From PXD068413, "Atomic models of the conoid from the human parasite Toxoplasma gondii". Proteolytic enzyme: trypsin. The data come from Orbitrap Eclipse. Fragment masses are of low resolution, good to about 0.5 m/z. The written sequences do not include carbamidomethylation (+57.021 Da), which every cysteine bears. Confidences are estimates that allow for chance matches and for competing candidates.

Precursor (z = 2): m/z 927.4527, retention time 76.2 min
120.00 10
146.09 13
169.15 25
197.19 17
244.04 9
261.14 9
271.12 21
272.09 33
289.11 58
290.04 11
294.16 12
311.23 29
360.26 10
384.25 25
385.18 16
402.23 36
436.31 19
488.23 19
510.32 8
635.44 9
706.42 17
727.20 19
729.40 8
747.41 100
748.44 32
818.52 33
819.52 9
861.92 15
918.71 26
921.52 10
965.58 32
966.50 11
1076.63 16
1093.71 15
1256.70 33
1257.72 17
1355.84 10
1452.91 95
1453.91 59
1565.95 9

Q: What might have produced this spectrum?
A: QCIPVYQFAPTLCEK
Conf.: firm, 99%

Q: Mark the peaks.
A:
- y6, 747.41
- y12, 1452.91
- y12 isotope, 1453.91
- b2, 289.11
- b3, 402.23
- b2-NH3, 272.09
- y10, 1256.70
- y7, 818.52
- y6 isotope, 748.44
- y8, 965.58
- prec-H2O 2+, 918.71
- b3-H2O, 384.25
- b2-H2O, 271.12
- y12 2+, 727.20
- y3, 436.31
- y10 isotope, 1257.72
- y9-NH3, 1076.63
- y9, 1093.71
- y8 isotope, 966.50
- y11, 1355.84
- y7 isotope, 819.52
- a2, 261.14
- y13, 1565.95
- y6-H2O, 729.40

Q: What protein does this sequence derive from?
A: Uncharacterized protein (TGME49_225020, S8G5Q1), residues 229 to 243.

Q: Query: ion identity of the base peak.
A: At m/z 747.41 the ion is y6, which denotes the last 6 residues (PTLCEK), charge 1+.

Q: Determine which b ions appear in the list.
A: b2 and b3.

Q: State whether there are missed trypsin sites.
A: Missed sites: 0.